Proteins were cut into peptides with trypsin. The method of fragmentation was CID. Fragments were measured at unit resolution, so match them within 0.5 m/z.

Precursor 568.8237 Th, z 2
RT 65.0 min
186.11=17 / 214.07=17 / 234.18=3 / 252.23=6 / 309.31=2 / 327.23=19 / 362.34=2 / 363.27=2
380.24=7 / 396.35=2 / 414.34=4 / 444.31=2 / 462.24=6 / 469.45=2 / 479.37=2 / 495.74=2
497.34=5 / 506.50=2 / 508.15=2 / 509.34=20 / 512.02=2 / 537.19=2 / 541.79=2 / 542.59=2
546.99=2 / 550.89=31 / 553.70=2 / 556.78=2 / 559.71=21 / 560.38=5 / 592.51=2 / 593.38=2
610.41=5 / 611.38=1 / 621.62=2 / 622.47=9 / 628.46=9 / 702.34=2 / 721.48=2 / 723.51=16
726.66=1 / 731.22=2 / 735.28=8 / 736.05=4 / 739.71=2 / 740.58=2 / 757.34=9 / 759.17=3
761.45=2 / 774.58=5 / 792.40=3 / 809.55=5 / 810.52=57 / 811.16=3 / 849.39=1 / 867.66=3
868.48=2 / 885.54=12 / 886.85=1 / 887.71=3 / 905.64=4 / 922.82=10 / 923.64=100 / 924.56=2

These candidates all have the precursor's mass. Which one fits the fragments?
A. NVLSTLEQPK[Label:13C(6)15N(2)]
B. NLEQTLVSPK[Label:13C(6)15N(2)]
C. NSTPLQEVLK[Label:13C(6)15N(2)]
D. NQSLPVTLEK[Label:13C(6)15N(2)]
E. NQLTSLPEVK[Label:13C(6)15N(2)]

A, i.e. NVLSTLEQPK[Label:13C(6)15N(2)].

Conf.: very strong
Fragment ions:
923.64  y8
810.52  y7
559.71  prec-18^2+
509.34  y4
327.23  b3
214.07  b2
186.11  a2
723.51  y6
885.54  b8
622.47  y5
757.34  b7
628.46  b6
380.24  y3
252.23  y2
462.24  y8^2+
610.41  b6-18
497.34  b5-18
414.34  b4
905.64  y8-18
867.66  b8-18
792.40  y7-18
234.18  y2-18
924.56  y8 isotope